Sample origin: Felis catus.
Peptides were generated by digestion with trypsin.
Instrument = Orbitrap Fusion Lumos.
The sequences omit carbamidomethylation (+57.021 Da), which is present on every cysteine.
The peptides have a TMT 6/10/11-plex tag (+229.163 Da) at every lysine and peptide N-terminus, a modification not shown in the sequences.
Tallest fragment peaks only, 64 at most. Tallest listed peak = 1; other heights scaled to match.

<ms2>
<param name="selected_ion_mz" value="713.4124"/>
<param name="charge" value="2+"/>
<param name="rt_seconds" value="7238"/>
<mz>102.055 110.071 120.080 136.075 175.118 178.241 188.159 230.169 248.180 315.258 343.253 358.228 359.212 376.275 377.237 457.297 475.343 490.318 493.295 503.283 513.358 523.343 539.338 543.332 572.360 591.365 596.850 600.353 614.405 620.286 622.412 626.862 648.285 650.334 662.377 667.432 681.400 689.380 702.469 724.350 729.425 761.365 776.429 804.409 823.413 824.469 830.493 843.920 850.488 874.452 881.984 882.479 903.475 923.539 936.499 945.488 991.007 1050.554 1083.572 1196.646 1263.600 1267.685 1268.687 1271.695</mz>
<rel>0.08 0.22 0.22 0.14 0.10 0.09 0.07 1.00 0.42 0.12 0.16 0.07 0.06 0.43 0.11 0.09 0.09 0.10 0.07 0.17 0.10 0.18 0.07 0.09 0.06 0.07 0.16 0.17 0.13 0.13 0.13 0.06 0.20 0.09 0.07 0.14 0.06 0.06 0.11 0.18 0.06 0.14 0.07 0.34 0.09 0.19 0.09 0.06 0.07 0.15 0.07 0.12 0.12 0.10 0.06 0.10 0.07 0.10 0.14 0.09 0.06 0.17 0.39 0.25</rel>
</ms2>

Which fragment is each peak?
376.275 is y1; 523.343 is y2; 622.412 is y3; 824.469 is y5; 923.539 is y6; 1083.572 is y7; 343.253 is b1; 503.283 is b2; 689.380 is b4; 804.409 is b5; 903.475 is b6; 1050.554 is b7; 315.258 is a1; 120.080 is Imm-F; 230.169 is tag ion

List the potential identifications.
LCVSDVFK (prob. 0.99)

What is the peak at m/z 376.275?
The peak at m/z 376.275 is y1: the last residue (K), charge 1+.

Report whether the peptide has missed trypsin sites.
None were missed.